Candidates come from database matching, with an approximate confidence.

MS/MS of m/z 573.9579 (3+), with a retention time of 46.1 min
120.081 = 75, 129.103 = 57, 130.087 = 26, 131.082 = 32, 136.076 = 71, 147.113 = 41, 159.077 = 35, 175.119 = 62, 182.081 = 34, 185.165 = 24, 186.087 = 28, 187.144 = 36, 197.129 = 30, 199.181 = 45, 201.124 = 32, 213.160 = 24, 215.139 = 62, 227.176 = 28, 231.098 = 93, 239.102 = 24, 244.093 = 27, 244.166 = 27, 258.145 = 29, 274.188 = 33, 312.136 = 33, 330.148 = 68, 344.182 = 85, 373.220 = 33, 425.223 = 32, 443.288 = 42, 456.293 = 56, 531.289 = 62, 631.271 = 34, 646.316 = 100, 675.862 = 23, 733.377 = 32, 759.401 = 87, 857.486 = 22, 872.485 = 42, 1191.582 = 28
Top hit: PYSEATAQLIDQEVR
Conf.: good
Mods: none
Explained intensity: 32%
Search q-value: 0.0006
Order not shown by the fragments: P1-Q8, Q12-E13
Peak identities: imm Y (136.076); y1 (175.119); y2 (274.188); b3-H2O (330.148); y4 (531.289); b6-H2O (631.271); y5 (646.316); y6 (759.401); y7 (872.485)

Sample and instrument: Proteolysis: trypsin. Fragmentation: HCD.